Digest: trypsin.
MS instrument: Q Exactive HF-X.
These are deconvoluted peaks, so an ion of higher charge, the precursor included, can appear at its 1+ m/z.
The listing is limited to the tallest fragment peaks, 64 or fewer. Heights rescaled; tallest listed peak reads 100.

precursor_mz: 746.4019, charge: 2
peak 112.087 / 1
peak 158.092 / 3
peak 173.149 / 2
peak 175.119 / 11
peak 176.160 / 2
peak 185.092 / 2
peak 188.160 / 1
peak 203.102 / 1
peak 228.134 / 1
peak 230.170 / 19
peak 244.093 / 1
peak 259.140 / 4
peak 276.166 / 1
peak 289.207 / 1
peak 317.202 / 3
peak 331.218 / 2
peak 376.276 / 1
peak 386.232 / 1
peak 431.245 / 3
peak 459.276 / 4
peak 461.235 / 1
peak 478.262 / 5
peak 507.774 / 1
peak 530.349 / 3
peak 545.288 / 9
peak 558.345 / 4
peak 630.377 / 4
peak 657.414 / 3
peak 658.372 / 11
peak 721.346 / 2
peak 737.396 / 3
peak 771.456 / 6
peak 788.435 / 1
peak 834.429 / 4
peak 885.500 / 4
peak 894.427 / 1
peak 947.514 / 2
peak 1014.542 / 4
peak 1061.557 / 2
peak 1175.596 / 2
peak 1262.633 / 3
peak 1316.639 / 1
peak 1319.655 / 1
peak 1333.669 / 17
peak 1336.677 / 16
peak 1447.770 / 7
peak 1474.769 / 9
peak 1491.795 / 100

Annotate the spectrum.
175.12 = y1 | 276.17 = y2 | 478.26 = y4 | 721.35 = y6 | 834.43 = y7 | 947.51 = y8 | 1061.56 = y9 | 1175.60 = y10 | 317.20 = b1 | 431.25 = b2 | 545.29 = b3 | 658.37 = b4 | 771.46 = b5 | 885.50 = b6 | 1014.54 = b7 | 158.09 = y1-NH3 | 259.14 = y2-NH3 | 461.24 = y4-NH3 | 289.21 = a1 | 630.38 = a4 | 737.40 = p-H2O^2 | 1491.80 = p | 112.09 = imm R-NH3 | 230.17 = whole tag

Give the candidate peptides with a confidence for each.
* [TMT6plex]-SNNIINETTTR (almost certain, 99%)

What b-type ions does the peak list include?
b1, b2, b3, b4, b5, b6 and b7.